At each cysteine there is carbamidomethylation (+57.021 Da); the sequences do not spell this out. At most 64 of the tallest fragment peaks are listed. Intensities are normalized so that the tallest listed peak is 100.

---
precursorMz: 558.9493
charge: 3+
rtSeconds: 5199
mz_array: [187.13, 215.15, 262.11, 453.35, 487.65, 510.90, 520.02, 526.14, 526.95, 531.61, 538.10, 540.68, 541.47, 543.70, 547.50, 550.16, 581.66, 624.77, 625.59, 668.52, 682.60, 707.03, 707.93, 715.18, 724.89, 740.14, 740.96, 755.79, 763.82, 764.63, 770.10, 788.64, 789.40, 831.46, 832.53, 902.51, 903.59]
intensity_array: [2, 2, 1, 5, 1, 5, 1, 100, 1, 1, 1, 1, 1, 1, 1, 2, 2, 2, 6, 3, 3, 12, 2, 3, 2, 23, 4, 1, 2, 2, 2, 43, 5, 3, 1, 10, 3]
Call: VPDDLDDFNREIVK (confidence 0.99)
Modifications: none | Theoretical neutral mass: 1673.8261 Da | Precursor mass error: +0.0 ppm | Matched intensity: 69% | Backbone bonds with an ion: 6 of 13 | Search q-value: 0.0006 | From protein: Uncharacterized protein SAV1875 (SAV1875, P0A0K0) | Position in protein: 155-168 | Protein's organism: Staphylococcus aureus | Stretches of unproven order: L5-D6, F8-K14
Ions assigned:
526.14 → y13+++
788.64 → y13++
740.14 → y12++
453.35 → y7++
510.90 → y8++
682.60 → y11++
624.77 → y10++

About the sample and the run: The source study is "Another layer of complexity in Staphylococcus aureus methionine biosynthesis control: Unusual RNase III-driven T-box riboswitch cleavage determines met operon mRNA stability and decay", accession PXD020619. Species of origin: Staphylococcus aureus subsp. aureus str. Newman. The sample was digested using trypsin. Precursor fragmentation: CID. MS2 resolution: low (0.5 m/z tolerance).